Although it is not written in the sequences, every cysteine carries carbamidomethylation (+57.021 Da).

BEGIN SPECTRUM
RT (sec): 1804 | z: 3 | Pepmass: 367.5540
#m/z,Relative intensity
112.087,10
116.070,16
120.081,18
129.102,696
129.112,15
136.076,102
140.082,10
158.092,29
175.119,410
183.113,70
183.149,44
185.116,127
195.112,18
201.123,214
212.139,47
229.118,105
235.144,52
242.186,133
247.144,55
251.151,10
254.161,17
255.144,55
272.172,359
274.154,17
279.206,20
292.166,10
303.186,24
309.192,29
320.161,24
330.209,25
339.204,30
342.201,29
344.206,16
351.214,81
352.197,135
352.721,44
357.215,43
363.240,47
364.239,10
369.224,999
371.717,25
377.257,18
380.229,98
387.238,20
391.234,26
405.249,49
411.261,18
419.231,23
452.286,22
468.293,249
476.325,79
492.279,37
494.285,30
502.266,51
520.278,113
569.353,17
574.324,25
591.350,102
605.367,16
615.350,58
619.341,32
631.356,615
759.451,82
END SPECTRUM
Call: LDLKYVPPR, 99%
Chemical formula: C52H85N13O13
Monoisotopic mass: 1099.6390 Da
Intensity explained: 71%
Measured neutral mass: 1099.640 Da
Residues whose order the peaks leave open: none
Marked peaks:
- y3, 369.224
- y5, 631.356
- y1, 175.119
- y2, 272.172
- y4, 468.293
- a2, 201.123
- y3-NH3, 352.197
- internal LK, 242.186
- y3^2, 185.116
- internal DLKY, 520.278
- b2, 229.118
- Imm-Y, 136.076
- y6^2, 380.229
- y6, 759.451
- y3-H2O, 351.214
- b5-H2O, 615.350
- y2-NH3, 255.144
- internal LKY, 405.249
- internal DLK, 357.215
- y8^2, 494.285
- b3, 342.201
- y1-NH3, 158.092
- internal KYV, 391.234
- y6-NH3^2, 371.717
- b4-H2O, 452.286
- internal PP, 195.112
- y2-H2O, 254.161
- Imm-R, 129.112
- internal KY, 292.166
- Imm-R-NH3, 112.087

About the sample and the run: Sample conditions: run type: standard; material: synthetic tryptic peptide pool. Setup: Orbitrap Fusion ETD, HCD. Sample: chemically synthesised peptides.